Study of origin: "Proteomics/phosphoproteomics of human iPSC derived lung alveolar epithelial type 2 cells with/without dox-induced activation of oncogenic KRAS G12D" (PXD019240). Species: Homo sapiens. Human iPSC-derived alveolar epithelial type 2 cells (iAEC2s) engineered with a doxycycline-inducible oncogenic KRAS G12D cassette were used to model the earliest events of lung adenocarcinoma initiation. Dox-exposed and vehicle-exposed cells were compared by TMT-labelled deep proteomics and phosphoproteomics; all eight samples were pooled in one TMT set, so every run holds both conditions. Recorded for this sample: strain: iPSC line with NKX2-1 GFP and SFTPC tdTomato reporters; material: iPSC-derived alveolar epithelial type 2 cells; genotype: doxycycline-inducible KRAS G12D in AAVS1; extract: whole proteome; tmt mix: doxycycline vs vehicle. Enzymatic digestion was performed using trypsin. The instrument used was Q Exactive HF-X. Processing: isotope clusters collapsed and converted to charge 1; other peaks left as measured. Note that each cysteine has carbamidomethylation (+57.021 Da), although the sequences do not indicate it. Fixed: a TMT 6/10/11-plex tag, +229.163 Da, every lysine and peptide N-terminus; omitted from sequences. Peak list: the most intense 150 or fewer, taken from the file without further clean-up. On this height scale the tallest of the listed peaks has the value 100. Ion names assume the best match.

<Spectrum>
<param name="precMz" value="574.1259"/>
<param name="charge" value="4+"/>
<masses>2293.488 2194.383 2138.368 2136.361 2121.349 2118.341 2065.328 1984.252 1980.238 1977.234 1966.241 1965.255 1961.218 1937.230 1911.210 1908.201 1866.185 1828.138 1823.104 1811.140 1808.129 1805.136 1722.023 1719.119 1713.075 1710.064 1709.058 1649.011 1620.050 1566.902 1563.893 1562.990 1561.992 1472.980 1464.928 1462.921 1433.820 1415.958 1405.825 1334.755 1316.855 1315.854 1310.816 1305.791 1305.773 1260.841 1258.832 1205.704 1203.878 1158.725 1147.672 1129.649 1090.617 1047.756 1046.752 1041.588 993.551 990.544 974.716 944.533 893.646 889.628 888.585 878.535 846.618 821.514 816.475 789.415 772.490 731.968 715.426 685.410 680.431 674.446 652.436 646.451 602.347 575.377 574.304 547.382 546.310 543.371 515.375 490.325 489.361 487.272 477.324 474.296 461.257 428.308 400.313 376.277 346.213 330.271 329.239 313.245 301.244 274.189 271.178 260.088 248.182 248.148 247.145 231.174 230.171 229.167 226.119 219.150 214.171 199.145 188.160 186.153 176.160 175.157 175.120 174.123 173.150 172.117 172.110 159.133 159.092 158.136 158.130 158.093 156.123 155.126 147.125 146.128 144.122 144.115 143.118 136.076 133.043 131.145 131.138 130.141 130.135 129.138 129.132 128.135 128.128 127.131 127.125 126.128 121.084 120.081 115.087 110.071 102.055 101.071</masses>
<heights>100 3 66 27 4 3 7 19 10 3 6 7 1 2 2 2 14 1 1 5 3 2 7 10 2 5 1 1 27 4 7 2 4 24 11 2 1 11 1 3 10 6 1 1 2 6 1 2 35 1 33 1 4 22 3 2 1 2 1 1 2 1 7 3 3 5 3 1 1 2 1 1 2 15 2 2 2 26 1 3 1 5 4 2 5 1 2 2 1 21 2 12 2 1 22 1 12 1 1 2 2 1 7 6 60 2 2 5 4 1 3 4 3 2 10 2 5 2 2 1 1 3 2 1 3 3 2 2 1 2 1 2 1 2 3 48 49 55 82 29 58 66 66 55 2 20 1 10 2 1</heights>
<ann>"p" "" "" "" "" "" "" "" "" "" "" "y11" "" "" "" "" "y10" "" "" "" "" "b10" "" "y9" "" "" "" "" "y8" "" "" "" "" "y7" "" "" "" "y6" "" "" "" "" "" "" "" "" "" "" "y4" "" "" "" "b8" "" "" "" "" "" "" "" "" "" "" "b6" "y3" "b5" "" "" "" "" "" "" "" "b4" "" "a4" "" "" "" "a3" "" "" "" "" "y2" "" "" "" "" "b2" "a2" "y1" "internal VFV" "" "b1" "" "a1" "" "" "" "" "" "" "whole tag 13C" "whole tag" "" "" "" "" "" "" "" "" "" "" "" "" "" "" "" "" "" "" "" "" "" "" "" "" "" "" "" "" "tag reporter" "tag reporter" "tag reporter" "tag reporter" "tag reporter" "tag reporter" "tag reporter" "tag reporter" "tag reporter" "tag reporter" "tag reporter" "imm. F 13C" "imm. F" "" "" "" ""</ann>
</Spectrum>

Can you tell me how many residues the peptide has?
A total of 12 residues.

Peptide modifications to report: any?
No modifications to list.

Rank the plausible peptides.
VVFVFGPDKKLK [99%]

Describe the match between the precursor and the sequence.
m/z (calc) = 574.1259; error = 0.0 ppm.

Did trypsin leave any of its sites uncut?
2, namely after K9 and K10.

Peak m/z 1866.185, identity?
Identity of m/z 1866.185: y10 - the last 10 residues (FVFGPDKKLK), charge 1+.